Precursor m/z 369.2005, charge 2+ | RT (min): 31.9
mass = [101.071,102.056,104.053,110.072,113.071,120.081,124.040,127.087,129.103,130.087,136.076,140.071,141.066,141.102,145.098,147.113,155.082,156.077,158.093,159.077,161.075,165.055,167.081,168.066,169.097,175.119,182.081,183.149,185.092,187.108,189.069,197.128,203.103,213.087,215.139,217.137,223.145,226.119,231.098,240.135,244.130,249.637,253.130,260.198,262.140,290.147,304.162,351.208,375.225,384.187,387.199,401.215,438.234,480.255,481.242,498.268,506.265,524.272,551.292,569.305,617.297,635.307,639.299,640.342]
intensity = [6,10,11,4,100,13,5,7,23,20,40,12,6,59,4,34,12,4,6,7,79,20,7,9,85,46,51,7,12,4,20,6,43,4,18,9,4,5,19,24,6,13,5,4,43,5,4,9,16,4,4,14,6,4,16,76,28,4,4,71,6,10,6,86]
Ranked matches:
* PAAPPER (prob. 0.99)
Mods: none; Precursor mass error: -0.5 ppm; Explained intensity: 40%; Bonds covered: 6 of 6; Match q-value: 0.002; Measured neutral mass: 736.386 Da
Fragment annotation:
y1	175.119
y2	304.162
y3	401.215
y4	498.268
y4^2+	249.637
y5	569.305
y6	640.342
b2	169.097
b3	240.135
y1-NH3	158.093
y3-NH3	384.187
y4-H2O	480.255
y4-NH3	481.242
y5-H2O	551.292
a2	141.102
imm E	102.056

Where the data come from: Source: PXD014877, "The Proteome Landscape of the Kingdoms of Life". Protease for the digest: trypsin. The fragmentation method was HCD, and the measurements were made on Q Exactive.